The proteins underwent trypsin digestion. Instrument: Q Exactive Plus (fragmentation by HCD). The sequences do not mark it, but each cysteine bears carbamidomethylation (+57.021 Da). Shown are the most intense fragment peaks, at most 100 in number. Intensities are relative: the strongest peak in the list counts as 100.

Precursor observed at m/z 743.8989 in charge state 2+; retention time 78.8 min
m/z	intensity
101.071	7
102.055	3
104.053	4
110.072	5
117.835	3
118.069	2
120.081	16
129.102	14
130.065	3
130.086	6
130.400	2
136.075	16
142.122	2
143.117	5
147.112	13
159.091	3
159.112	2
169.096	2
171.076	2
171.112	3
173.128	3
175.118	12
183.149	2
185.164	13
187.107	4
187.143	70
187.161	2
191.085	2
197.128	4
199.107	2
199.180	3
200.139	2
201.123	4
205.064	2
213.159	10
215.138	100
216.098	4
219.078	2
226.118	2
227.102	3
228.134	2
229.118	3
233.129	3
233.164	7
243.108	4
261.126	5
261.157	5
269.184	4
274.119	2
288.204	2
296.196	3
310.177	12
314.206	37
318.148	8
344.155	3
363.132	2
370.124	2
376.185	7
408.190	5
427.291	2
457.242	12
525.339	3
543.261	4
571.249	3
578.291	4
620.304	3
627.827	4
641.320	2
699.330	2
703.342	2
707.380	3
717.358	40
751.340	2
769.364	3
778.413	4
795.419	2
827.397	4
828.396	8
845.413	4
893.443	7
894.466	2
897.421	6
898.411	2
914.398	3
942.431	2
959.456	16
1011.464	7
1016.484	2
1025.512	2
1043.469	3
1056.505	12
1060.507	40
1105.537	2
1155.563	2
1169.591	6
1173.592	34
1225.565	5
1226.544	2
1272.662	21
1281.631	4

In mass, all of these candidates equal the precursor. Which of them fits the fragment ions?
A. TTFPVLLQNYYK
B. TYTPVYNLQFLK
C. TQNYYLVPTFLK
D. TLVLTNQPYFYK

(D)
Matched b and y ions stand at 2 for A, 1 for B, 2 for C and 13 for D.

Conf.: 99%
Assignments: b2 at 215.138; a2 at 187.143; y5 at 717.358; y8 at 1060.507; b3 at 314.206; y9 at 1173.592; y10 at 1272.662; y7 at 959.456; imm(F) at 120.081; imm(Y) at 136.075; y1-H2O at 129.102; y1 at 147.112; int(LV-CO) at 185.164; y2 at 310.177; y3 at 457.242; int(LV) at 213.159; y6-NH3 at 828.396; imm(Q) at 101.071; y1-NH3 at 130.086; int(PYF) at 408.190; b2-H2O at 197.128; int(NQ) at 243.108; int(TN) at 216.098; y9-H2O++ at 578.291; y6 at 845.413; y10-H2O++ at 627.827; int(TNQ) at 344.155; b3-H2O at 296.196; y8-NH3 at 1043.469; y4 at 620.304; y9-H2O at 1155.563; y7-NH3 at 942.431; int(QP) at 226.118; b4 at 427.291